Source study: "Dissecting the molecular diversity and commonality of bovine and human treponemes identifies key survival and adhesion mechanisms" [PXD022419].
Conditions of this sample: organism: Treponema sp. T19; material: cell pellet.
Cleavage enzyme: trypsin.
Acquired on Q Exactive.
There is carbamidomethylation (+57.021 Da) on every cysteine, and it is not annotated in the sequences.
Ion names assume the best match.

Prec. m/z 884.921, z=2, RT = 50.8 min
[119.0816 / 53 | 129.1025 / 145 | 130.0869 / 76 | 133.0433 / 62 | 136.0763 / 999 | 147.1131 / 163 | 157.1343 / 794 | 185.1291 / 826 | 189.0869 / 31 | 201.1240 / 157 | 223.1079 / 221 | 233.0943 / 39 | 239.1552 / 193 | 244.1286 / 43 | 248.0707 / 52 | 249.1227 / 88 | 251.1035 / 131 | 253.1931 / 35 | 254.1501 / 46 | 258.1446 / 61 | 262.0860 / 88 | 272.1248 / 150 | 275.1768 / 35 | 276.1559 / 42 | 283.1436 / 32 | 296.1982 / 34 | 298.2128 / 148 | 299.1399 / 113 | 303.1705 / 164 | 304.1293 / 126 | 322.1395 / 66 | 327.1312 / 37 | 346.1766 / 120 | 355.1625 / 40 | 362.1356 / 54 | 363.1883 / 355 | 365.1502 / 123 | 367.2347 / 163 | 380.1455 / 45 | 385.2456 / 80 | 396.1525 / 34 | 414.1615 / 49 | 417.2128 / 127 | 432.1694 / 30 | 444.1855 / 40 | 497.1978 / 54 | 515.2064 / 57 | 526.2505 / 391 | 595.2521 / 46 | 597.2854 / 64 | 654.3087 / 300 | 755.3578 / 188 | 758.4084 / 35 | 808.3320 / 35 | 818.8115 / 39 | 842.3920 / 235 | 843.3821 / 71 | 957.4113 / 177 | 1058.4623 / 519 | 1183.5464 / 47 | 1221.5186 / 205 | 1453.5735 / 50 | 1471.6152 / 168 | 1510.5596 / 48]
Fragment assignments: y1 +K at 147.1131 | y2 +E at 276.1559 | y3 +S at 363.1883 | y4 +Y at 526.2505 | y5 +A at 597.2854 | y6 +G at 654.3087 | y7 +T at 755.3578 | y8 +S at 842.3920 | y9 +D at 957.4113 | y10 +T at 1058.4623 | y11 +Y at 1221.5186 | y13 +SY at 1471.6152 | b2 +AL at 185.1291 | b3 +I at 298.2128 | b4 +S at 385.2456 | y1-H2O at 129.1025 | y1-NH3 at 130.0869 | y2-H2O at 258.1446 | b4-H2O at 367.2347 | a2 at 157.1343 | internal-ST at 189.0869 | internal-IS at 201.1240 | internal-SY-CO at 223.1079 | internal-SY-H2O at 233.0943 | internal-SY at 251.1035 | internal-AYS-H2O at 304.1293 | internal-AYS at 322.1395 | internal-YTD-H2O at 362.1356 | internal-YTD at 380.1455 | immonium Y at 136.0763
Top candidate: ALISYYTDSTGAYSEK (confidence 99%)
Modifications: none
Molecular formula: C79H117N17O29
Residues whose order the peaks leave open: A1-L2